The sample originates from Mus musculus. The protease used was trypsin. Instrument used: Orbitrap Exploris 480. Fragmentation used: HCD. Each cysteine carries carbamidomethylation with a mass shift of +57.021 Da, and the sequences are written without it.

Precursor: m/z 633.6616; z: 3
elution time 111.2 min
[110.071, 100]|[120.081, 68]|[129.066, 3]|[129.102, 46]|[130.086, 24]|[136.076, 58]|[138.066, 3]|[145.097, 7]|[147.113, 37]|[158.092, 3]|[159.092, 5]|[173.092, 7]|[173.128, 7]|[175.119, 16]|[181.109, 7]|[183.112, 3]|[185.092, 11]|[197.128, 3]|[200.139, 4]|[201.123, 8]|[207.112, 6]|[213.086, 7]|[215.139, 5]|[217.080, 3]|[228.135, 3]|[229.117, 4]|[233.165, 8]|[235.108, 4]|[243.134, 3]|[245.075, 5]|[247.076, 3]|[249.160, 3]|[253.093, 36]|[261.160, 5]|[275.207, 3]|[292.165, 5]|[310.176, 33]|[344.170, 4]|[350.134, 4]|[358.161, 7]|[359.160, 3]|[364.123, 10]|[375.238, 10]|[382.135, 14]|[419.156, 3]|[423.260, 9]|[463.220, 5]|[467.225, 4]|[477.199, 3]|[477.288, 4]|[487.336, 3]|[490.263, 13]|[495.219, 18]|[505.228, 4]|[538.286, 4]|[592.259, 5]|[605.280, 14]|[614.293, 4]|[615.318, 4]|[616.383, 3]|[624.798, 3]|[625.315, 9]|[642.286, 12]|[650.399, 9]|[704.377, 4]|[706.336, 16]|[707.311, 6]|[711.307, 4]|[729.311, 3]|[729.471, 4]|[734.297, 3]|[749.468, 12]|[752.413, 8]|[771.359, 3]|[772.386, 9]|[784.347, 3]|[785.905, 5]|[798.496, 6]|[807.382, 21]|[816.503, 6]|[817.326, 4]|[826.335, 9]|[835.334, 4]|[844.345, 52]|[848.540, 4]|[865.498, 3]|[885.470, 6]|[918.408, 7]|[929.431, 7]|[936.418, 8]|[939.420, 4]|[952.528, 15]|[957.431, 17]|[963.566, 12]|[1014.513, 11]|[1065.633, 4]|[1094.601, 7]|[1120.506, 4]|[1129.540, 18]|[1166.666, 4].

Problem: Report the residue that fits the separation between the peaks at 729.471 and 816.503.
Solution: Gap 87.032: serine (S), residue mass 87.032.

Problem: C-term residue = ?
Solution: The residue is arginine (R).

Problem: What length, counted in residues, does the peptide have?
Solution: Its length is 17 residues.

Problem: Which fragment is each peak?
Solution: 175.119 y1; 375.238 y3; 490.263 y4; 605.280 y5; 706.336 y6; 807.382 y7; 936.418 y8; 616.383 b6; 729.471 b7; 816.503 b8; 963.566 b9; 158.092 y1-NH3; 918.408 y8-H2O; 798.496 b8-H2O; 538.286 b10-NH3^2+; 228.135 internal IGG; 120.081 immonium F

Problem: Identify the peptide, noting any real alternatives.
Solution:
1. KLFIGGLSFETTDDSLR, probability 0.90
Likely also present: DPYTEQTISLFQAMKK (3+, m/z 633.99): 147.113 y1; 213.086 b2; 275.207 y2; 477.199 b4; 477.288 y4; 734.297 b6; 752.413 y6; 865.498 y7; 952.528 y8; 1166.666 y10